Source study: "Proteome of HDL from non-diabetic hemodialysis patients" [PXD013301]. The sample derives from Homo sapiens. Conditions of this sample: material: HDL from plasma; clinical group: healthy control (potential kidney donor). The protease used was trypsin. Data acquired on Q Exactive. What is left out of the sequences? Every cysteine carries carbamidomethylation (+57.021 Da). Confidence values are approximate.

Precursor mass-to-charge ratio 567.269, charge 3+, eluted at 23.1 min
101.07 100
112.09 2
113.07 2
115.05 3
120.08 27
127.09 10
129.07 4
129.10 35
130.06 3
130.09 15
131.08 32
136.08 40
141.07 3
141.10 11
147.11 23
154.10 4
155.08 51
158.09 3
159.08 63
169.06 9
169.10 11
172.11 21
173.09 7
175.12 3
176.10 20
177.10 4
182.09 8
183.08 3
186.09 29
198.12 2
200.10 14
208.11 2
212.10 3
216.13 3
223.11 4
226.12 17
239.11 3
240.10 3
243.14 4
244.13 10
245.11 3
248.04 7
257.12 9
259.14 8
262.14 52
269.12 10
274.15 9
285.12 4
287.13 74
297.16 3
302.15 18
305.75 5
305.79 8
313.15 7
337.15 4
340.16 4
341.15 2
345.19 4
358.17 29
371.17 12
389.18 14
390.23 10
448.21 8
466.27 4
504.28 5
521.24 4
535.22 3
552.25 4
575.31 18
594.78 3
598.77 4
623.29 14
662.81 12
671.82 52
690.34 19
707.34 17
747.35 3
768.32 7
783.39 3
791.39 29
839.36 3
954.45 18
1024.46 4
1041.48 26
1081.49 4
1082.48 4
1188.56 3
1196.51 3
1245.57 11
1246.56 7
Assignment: TGQAPGFSYTDANKN(deam)K (very high)
Molecular formula: C73H110N20O27
Theoretical neutral mass: 1698.7849 Da
Bonds covered: 14 of 15
Organism: Bos taurus
Neutral mass: 1698.785 Da
Fragment matches:
mz,ion
101.07,Q immonium
287.13,b3
159.08,b2
671.82,y12(2+)
262.14,y2
155.08,int PG
136.08,Y immonium
129.10,y1-H2O
131.08,a2
186.09,int GQ
358.17,b4
791.39,y7
120.08,F immonium
1041.48,y9
147.11,y1
172.11,int QA-CO
690.34,y6
954.45,y8
575.31,y5
302.15,int PGF
226.12,int APG
707.34,y13(2+)
130.09,y1-NH3
200.10,int QA
389.18,int PGFS
623.29,y11(2+)
662.81,y12-H2O(2+)
1245.57,y11
169.10,int AP
141.10,int AP-CO
244.13,y4-NH3(2+)
269.12,b3-H2O
390.23,y3
127.09,int PG-CO
257.12,int GQA
259.14,a3
504.28,y4
552.25,int PGFSY
243.14,int NK
340.16,b4-H2O
1024.46,y9-NH3
521.24,y9(2+)
141.07,b2-H2O
1188.56,y10
297.16,int QAP
245.11,y2-NH3
594.78,y10(2+)
158.09,int GQ-CO
341.15,b4-NH3